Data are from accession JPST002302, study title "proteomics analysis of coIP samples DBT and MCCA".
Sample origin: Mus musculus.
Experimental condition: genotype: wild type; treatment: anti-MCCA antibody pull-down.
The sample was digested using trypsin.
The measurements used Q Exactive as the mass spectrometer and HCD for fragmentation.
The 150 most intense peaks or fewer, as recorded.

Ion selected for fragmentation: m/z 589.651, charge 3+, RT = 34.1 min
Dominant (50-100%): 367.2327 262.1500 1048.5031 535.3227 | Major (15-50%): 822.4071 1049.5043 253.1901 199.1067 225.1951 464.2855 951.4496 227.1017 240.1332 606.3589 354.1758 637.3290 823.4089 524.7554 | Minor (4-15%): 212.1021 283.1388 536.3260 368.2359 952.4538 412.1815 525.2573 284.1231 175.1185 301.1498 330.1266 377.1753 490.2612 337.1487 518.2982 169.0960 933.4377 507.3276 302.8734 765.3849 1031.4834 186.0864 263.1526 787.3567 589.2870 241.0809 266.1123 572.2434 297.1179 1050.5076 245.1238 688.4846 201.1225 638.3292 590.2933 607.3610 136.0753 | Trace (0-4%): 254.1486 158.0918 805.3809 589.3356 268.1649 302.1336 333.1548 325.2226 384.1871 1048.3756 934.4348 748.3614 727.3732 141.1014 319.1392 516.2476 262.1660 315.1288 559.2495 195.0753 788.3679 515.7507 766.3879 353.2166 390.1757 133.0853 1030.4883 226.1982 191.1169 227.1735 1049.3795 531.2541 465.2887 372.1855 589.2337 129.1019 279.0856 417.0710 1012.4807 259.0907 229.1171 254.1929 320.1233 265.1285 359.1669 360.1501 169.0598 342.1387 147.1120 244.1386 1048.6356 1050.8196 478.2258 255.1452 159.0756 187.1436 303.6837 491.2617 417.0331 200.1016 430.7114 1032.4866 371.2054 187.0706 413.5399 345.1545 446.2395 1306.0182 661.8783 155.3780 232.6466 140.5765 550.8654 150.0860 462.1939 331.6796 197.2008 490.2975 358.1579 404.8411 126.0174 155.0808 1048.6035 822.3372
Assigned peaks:
y1: 175.1185
y2: 262.1500
y3: 377.1753
y4: 490.2612
y5: 637.3290
y6: 765.3849
y7: 822.4071
y8: 951.4496
y9: 1048.5031
y9++: 524.7554
b2: 253.1901
b3: 367.2327
b4: 464.2855
b5: 535.3227
b6: 606.3589
y1-NH3: 158.0918
y2-H2O: 244.1386
y2-NH3: 245.1238
y3-H2O: 359.1669
y3-NH3: 360.1501
y6-NH3: 748.3614
y7-NH3: 805.3809
y8-H2O: 933.4377
y9-H2O: 1030.4883
y9-NH3: 1031.4834
y9-H2O++: 515.7507
b5-NH3: 518.2982
a2: 225.1951
a5: 507.3276
internal PA-CO: 141.1014
internal EG-CO: 159.0756
internal EG-H2O: 169.0598
internal PA: 169.0960
internal GQ: 186.0864
internal EG: 187.0706
internal PE-CO: 199.1067
internal ID-CO: 201.1225
internal NP: 212.1021
internal PE: 227.1017
internal ID: 229.1171
internal PAA: 240.1332
internal PEG-H2O: 266.1123
internal NPA: 283.1388
internal PEG: 284.1231
internal EGQ-H2O: 297.1179
internal EGQ: 315.1288
internal GQF: 333.1548
internal PAAI: 353.2166
internal NPAA: 354.1758
internal PEGQ: 412.1815
internal GQFI: 446.2395
internal EGQF: 462.1939
internal PEGQF: 559.2495
a2 M+1: 226.1982
b2 M+1: 254.1929
y2 M+1: 263.1526
b3 M+1: 368.2359
b4 M+1: 465.2887
y4 M+1: 491.2617
y9-H2O++ M+1: 516.2476
y9++ M+1: 525.2573
b5 M+1: 536.3260
b6 M+1: 607.3610
y5 M+1: 638.3292
y6 M+1: 766.3879
y7 M+1: 823.4089
y8-H2O M+1: 934.4348
y8 M+1: 952.4538
y9-NH3 M+1: 1032.4866
Call: [Delta:H(2)C(2)]-ILNPAAIPEGQFIDSR [fairly confident]
Mods: an acetaldehyde adduct on the N-terminus; Share of listed intensity explained: 80%; Backbone bonds with an ion: 14 of 15; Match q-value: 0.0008; Neutral mass: 1765.931 Da; Residues whose order the peaks leave open: I1-L2